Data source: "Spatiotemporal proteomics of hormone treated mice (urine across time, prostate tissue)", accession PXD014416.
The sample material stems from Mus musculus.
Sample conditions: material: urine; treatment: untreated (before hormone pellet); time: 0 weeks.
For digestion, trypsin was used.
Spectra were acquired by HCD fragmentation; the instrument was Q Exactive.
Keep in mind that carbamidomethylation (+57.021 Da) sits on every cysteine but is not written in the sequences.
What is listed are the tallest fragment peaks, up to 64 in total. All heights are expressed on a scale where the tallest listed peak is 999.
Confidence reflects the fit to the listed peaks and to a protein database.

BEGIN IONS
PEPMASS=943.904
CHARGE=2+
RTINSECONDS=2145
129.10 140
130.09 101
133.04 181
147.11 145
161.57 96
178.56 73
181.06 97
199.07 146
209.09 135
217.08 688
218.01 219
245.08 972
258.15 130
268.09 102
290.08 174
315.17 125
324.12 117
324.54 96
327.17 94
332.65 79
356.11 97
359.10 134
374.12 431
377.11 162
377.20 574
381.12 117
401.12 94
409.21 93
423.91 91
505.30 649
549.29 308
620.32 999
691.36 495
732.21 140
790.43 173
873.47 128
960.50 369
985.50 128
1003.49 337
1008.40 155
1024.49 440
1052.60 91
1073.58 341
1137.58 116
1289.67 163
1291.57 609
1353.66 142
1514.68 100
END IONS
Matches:
#1 DEECSELSM[+15.9949]VADKTEK (confidence 0.99)
Mods: oxidation on M9
Molecular formula: C74H123N19O34S2
Calculated mass: 1885.7921 Da
Cleavages seen: 11 of 15
Observed mass: 1885.793 Da
Residues the ladder does not order: D1-E2, S5-E6, S8-M9, T14-E15
Peak labels: 147.11 [y1], 377.20 [y3], 505.30 [y4], 620.32 [y5], 691.36 [y6], 790.43 [y7], 1024.49 [y9], 1137.58 [y10], 1353.66 [y12], 245.08 [b2], 374.12 [b3], 129.10 [y1-H2O], 130.09 [y1-NH3], 258.15 [y2-H2O], 873.47 [y8-CH4SO], 960.50 [y9-CH4SO], 1073.58 [y10-CH4SO], 356.11 [b3-H2O], 732.21 [b6-H2O], 217.08 [a2], 290.08 [EC internal], 315.17 [ADK internal], 359.10 [ECS-H2O internal], 377.11 [ECS internal], 133.04 [immonium C(cam)]